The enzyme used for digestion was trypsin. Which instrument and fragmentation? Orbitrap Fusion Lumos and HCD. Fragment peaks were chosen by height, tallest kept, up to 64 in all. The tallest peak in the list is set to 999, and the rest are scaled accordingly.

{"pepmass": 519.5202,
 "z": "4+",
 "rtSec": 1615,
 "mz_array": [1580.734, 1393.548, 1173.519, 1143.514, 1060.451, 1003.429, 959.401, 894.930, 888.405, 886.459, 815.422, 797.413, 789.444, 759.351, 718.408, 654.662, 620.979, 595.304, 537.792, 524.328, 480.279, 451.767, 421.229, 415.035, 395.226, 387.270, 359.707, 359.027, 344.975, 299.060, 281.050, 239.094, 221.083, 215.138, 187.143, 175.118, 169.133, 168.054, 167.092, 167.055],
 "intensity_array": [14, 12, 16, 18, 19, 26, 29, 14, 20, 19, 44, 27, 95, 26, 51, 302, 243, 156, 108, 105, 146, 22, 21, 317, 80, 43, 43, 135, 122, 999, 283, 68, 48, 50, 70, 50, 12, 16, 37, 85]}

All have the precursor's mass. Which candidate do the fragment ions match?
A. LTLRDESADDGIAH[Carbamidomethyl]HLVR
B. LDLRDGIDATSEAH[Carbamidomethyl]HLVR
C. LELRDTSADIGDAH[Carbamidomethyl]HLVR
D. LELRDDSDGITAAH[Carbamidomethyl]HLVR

Option: A; peptide: LTLRDESADDGIAH[Carbamidomethyl]HLVR. A count of matched b and y ions gives 16 for A, 8 for B, 12 for C and 8 for D.

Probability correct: 85%
Fragment ions:
ion	m/z
y1	175.118
y3	387.270
y4	524.328
y5	718.408
y5^2	359.707
y6	789.444
y6^2	395.226
y7^2	451.767
y8^2	480.279
y9^2	537.792
y10^2	595.304
y16^3	620.979
y17^3	654.662
b2	215.138
b7	815.422
b8	886.459
b7-H2O	797.413
a2	187.143